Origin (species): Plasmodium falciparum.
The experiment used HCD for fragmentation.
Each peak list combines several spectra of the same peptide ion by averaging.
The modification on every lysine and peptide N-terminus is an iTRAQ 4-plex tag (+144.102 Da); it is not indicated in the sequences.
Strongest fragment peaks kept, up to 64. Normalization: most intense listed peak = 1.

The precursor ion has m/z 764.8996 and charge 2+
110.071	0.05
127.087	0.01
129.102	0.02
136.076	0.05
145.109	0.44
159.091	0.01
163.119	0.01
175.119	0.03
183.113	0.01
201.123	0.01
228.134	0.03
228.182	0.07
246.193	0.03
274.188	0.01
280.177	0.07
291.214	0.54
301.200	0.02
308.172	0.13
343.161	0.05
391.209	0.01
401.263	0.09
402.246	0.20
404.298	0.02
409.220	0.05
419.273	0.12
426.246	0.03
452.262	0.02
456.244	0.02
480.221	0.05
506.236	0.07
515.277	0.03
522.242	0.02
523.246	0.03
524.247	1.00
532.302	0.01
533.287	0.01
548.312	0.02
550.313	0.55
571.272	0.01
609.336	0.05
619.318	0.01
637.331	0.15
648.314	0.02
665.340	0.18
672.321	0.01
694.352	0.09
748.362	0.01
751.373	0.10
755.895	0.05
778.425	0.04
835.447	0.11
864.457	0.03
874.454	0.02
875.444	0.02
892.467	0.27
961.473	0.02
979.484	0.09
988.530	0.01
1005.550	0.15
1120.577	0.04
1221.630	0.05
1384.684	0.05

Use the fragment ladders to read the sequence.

The precursor, m/z 764.8996 with charge state 2+, has neutral mass 1527.785 Da.

In the y series, reading runs from the C-terminus and begins at water plus a proton (19.018):
y1 291.214: +272.196 = K(+144.10)
y2 419.273: +128.059 = Q
y3 550.313: +131.040 = M
y4 665.340: +115.027 = D
y5 778.425: +113.085 = L/I
y6 835.447: +57.022 = G
y7 892.467: +57.020 = G
y8 1005.550: +113.083 = L/I
y9 1120.577: +115.027 = D
y10 1221.630: +101.053 = T
What is left from the last y ion to MH+: 307.16 = Y with the terminal +144.10

b series, N-terminal end first, starting from the mass of a proton (1.007):
b1 308.172: +307.165 = Y with the terminal +144.10
b2 409.220: +101.048 = T
b3 524.247: +115.027 = D
b4 637.331: +113.084 = L/I
b5 694.352: +57.021 = G
b6 751.373: +57.021 = G
b7 864.457: +113.084 = L/I
b8 979.484: +115.027 = D
Gap from the last b ion to MH+ - H2O: 531.30 = an unassigned stretch

The peptide assignment is YTDLGGLDMQK, for which the calculated mass is 1527.785 Da. The mass differences alone cannot distinguish L from I.

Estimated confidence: 0.99
Fragment annotation: Imm-Y 136.076 | intact tag 145.109 | internal LGG 228.134 | y1-17 274.188 | a1 280.177 | y1 291.214 | b1 308.172 | internal DLGG 343.161 | b2-18 391.209 | y2-18 401.263 | y2-17 402.246 | b2 409.220 | y2 419.273 | b3-18 506.236 | b3 524.247 | y3-18 532.302 | y3-17 533.287 | y3 550.313 | a4 609.336 | b4-18 619.318 | b4 637.331 | y4-17 648.314 | y4 665.340 | b5 694.352 | b6 751.373 | parent-18(2+) 755.895 | y5 778.425 | y6 835.447 | b7 864.457 | y7-18 874.454 | y7-17 875.444 | y7 892.467 | b8-18 961.473 | b8 979.484 | y8-17 988.530 | y8 1005.550 | y9 1120.577 | y10 1221.630